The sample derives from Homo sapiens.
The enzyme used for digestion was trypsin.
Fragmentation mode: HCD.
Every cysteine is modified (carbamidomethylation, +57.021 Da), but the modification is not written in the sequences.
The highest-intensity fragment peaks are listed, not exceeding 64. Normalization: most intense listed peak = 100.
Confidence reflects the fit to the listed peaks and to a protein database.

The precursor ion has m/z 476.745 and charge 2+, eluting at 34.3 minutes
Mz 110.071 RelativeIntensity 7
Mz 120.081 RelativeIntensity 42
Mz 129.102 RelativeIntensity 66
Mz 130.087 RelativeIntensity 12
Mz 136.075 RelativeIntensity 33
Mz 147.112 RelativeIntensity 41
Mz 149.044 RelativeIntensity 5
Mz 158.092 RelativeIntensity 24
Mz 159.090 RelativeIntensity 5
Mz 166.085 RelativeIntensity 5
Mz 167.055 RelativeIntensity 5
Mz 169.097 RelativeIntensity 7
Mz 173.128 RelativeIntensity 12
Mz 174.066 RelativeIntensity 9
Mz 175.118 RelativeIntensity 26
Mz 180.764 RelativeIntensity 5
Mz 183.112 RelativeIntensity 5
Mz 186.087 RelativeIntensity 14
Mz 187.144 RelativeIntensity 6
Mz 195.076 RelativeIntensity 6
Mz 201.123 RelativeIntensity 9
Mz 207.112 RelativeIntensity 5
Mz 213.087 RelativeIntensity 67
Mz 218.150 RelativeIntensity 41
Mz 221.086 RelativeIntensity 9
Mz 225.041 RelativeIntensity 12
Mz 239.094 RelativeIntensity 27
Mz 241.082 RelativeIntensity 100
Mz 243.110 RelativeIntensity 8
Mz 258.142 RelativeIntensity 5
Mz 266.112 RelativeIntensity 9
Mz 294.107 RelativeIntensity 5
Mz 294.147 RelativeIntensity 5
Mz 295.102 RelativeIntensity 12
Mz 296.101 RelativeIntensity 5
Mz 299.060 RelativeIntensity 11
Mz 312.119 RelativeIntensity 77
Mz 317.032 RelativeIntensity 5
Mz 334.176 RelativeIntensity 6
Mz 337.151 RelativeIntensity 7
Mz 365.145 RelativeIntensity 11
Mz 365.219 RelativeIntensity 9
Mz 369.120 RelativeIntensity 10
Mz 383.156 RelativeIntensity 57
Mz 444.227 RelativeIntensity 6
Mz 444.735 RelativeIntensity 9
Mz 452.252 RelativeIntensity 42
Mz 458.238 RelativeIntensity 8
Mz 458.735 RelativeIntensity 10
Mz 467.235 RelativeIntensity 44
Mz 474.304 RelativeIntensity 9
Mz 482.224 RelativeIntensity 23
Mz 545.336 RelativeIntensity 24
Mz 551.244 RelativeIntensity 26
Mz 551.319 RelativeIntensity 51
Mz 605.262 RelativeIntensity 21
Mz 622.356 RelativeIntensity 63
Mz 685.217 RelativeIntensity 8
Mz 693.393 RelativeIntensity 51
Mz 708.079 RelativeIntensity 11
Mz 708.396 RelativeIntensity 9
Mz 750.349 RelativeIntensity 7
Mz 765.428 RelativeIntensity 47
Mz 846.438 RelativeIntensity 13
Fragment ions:
y1 +K	147.112
y2 +A	218.150
y3 +F	365.219
y4 +S	452.252
y5 +V	551.319
y6 +A	622.356
y7 +A	693.393
y1-18	129.102
y1-17	130.087
y2-17	201.123
int VSF	334.176
imm. F	120.081
Possible sequences:
1. [+43.0058]-TDAAVSFAK (fairly confident, 90%)
Chemical formula: C41H65N11O15; Theoretical neutral mass: 951.4662 Da; Protein: ADP/ATP translocase 2 (SLC25A5, P05141); Protein's organism: Homo sapiens; Residues whose order the peaks leave open: T1-D2